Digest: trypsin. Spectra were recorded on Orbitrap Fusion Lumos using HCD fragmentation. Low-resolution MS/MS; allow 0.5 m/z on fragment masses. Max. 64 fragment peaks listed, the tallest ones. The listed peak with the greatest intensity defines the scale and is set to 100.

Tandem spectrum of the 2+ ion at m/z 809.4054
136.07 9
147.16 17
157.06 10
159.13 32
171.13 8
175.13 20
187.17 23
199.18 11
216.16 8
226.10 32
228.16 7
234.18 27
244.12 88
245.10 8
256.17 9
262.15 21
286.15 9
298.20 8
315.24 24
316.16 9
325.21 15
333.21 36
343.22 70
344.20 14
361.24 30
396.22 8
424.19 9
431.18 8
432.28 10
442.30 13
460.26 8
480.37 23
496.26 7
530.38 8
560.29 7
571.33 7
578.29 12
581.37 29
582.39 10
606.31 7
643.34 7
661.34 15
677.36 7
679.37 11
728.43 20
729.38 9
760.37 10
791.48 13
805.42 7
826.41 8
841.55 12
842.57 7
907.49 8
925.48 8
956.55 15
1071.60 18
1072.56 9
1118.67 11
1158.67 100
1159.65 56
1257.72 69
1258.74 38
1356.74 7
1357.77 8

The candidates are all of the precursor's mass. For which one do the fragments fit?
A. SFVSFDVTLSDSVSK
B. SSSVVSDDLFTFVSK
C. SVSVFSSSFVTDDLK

B, peptide SSSVVSDDLFTFVSK. b and y ions matched to peaks: 3 for A, 16 for B and 2 for C.

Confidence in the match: 0.99
Fragment ions: 333.21 -> y3, 480.37 -> y4, 581.37 -> y5, 728.43 -> y6, 841.55 -> y7, 956.55 -> y8, 1071.60 -> y9, 1158.67 -> y10, 1257.72 -> y11, 175.13 -> b2, 262.15 -> b3, 361.24 -> b4, 460.26 -> b5, 216.16 -> y2-H2O, 315.24 -> y3-H2O, 157.06 -> b2-H2O, 244.12 -> b3-H2O, 343.22 -> b4-H2O, 442.30 -> b5-H2O, 432.28 -> a5, 147.16 -> y1 or a2, 234.18 -> y2 or a3, 582.39 -> y5 M+1, 729.38 -> y6 M+1, 842.57 -> y7 M+1, 1072.56 -> y9 M+1, 1159.65 -> y10 M+1, 1258.74 -> y11 M+1